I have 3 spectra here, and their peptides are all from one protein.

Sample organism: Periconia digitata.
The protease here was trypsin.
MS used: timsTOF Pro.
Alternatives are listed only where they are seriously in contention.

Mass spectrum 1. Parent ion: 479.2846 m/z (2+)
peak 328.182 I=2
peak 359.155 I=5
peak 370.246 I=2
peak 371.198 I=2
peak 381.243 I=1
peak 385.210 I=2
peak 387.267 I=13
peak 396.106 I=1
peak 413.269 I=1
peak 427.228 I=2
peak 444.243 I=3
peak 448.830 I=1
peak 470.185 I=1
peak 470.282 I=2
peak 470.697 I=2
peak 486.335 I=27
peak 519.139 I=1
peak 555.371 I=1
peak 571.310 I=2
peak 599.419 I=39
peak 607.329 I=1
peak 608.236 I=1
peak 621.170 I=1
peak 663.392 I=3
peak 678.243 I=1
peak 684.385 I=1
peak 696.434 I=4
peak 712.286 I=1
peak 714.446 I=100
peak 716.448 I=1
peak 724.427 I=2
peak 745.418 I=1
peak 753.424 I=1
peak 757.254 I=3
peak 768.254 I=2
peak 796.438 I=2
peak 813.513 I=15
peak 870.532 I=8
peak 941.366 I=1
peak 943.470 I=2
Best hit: SGVDLVIVR [high, 99%]
Assigned peaks:
| m/z | ion |
|---|---|
| 328.182 | int(VDL) |
| 359.155 | b4 |
| 370.246 | y3-NH3 |
| 387.267 | y3 |
| 470.282 | parent-H2O^2 |
| 486.335 | y4 |
| 571.310 | b6 |
| 599.419 | y5 |
| 684.385 | b7 |
| 696.434 | y6-H2O |
| 714.446 | y6 |
| 813.513 | y7 |
| 870.532 | y8 |

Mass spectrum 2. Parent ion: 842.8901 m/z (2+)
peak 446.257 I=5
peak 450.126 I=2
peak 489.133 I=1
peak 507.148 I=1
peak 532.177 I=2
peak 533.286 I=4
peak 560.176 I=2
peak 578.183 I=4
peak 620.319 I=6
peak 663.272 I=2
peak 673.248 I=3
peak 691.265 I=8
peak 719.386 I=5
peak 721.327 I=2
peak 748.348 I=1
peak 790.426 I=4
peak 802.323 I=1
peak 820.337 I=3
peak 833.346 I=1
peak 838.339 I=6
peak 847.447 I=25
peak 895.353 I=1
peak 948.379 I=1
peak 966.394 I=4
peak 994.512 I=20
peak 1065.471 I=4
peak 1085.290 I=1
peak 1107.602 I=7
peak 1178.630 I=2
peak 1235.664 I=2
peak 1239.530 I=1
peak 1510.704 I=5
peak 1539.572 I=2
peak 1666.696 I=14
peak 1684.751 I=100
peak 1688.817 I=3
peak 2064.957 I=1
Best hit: SSC[Carbamidomethyl]DGALFGAVSSPTTK [high, 99%]
Assigned peaks:
| m/z | ion |
|---|---|
| 446.257 | y4 |
| 450.126 | b4 |
| 489.133 | b5-H2O |
| 507.148 | b5 |
| 533.286 | y5 |
| 560.176 | b6-H2O |
| 578.183 | b6 |
| 620.319 | y6 |
| 663.272 | a7 |
| 673.248 | b7-H2O |
| 691.265 | b7 |
| 719.386 | y7 |
| 790.426 | y8 |
| 820.337 | b8-H2O |
| 838.339 | b8 |
| 847.447 | y9 |
| 895.353 | b9 |
| 948.379 | b10-H2O |
| 966.394 | b10 |
| 994.512 | y10 |
| 1065.471 | b11 |
| 1107.602 | y11 |
| 1178.630 | y12 |
| 1235.664 | y13 |
| 1239.530 | b13 |
| 1510.704 | y15 |

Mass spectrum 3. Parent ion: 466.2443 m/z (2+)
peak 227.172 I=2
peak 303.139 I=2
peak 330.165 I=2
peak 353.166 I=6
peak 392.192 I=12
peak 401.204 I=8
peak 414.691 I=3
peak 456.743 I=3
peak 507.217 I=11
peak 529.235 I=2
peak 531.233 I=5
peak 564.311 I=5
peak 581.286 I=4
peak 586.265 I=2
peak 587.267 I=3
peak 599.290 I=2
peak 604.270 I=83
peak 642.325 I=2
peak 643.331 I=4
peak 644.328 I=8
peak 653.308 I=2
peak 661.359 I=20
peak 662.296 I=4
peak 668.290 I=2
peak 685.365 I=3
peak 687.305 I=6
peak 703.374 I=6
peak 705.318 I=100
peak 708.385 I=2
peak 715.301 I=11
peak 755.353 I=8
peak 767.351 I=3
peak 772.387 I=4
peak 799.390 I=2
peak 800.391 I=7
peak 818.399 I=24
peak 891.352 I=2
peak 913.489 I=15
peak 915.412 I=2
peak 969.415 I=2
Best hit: LLTPDMGGK [high, 99%]
Assigned peaks:
| m/z | ion |
|---|---|
| 227.172 | b2 |
| 353.166 | y7^2 |
| 392.192 | y4 |
| 507.217 | y5 |
| 586.265 | y6-H2O |
| 604.270 | y6 |
| 687.305 | y7-H2O |
| 705.318 | y7 |
| 800.391 | y8-H2O |
| 818.399 | y8 |

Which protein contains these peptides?
homoisocitrate dehydrogenase (PDIGIT_LOCUS9280, A0A9W4UGQ5).

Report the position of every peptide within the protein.
SSCDGALFGAVSSPTTK (69-85), SGVDLVIVR (117-125), LLTPDMGGK (337-345).

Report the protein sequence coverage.
35/359 residues (10%).